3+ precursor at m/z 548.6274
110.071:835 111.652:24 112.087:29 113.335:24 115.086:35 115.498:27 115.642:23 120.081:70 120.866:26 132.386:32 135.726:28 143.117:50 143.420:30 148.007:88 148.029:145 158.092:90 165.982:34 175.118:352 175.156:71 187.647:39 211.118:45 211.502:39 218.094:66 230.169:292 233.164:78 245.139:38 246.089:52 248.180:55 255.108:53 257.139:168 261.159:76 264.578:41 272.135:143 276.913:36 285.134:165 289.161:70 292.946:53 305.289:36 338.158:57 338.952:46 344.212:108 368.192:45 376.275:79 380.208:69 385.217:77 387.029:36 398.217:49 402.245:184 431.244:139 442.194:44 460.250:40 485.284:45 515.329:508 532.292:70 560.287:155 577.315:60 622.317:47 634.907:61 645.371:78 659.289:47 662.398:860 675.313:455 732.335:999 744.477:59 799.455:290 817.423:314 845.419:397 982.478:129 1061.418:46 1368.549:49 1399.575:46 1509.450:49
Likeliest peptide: (+229.16)-NSEN(+0.98)GIHFLLNR (99%)
Theoretical neutral mass: 1642.8630 Da; Intensity explained: 78%; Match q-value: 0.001; Source protein: G-rich sequence factor 1 (Grsf1, Q8C5Q4); Location: 176-187; Organism: Mus musculus; Residues whose order the peaks leave open: none
Matched peaks: 110.071 = imm. H, 112.087 = imm. R-NH3, 120.081 = imm. F, 158.092 = y1-NH3, 175.118 = y1, 230.169 = tag ion, 233.164 = internal-FL-CO, 257.139 = internal-HF-CO, 261.159 = internal-FL, 272.135 = y2-NH3, 285.134 = internal-HF, 289.161 = y2, 344.212 = b1, 385.217 = y3-NH3, 398.217 = internal-IHF, 402.245 = y3, 431.244 = b2, 485.284 = y8^2, 515.329 = y4, 532.292 = a3, 560.287 = b3, 645.371 = y5-NH3, 662.398 = y5, 675.313 = b4, 732.335 = b5, 799.455 = y6, 817.423 = a6, 845.419 = b6, 982.478 = b7

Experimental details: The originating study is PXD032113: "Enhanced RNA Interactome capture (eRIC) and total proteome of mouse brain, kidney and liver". The biological material was derived from Mus musculus. The sample: strain: C57BL/6J; genotype: wild type. Enzymatic digestion was performed using trypsin. Mass spectrometer: Orbitrap Fusion Lumos.